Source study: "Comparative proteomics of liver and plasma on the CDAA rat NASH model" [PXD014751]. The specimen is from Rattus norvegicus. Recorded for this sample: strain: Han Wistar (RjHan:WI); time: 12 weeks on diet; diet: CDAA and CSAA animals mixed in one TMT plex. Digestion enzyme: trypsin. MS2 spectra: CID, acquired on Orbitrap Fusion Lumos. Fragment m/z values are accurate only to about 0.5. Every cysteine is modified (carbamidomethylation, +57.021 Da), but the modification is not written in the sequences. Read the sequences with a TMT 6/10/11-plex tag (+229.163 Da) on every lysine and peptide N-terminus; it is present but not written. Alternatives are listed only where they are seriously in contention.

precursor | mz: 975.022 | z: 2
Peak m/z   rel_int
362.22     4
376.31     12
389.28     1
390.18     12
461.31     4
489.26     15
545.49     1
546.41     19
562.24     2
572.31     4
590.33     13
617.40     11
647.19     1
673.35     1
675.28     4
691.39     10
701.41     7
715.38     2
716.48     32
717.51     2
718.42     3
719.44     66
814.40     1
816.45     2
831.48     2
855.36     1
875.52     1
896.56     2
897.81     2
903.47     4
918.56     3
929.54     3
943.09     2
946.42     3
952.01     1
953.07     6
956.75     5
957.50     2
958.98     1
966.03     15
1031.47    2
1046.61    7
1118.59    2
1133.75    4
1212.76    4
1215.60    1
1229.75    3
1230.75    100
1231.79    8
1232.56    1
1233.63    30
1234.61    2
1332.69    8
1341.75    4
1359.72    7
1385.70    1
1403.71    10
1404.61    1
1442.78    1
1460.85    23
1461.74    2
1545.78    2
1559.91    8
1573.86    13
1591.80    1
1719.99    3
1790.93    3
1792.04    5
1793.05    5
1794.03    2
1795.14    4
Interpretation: CVTEPSAGSDVAGIK
Conf.: 99%
Formula: C77[13C]8H143N19[15N]2O28S | Matched intensity: 86% | Bond coverage: 12 of 14 | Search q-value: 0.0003 | Species: Rattus norvegicus | Observed mass: 1948.029 Da | Cleavage: one end was not made by the enzyme | Residues the ladder does not order: A7-G8, G13-I14
Matched peaks: a1 = 362.22; y1 = 376.31; b1 = 390.18; a2 = 461.31; b2 = 489.26; y3 = 546.41; b3-H2O = 572.31; b3 = 590.33; y4 = 617.40; a4 = 691.39; b4-H2O = 701.41; y5 = 716.48; y5 13C = 717.51; b4 = 719.44; b5 = 816.45; y6 = 831.48; b6 = 903.47; y7 = 918.56; a7 = 946.42; parent-H2O 2+ = 966.03; b8 = 1031.47; y9 = 1046.61; b9 = 1118.59; y10 = 1133.75; y11-H2O = 1212.76; b10-H2O = 1215.60; y11 = 1230.75; y11 13C = 1231.79; b10 = 1233.63; b10 13C = 1234.61; b11 = 1332.69; y12-H2O = 1341.75; y12 = 1359.72; b12-H2O = 1385.70; b12 = 1403.71; b12 13C = 1404.61; y13 = 1460.85; y13 13C = 1461.74; y14 = 1559.91; b14 = 1573.86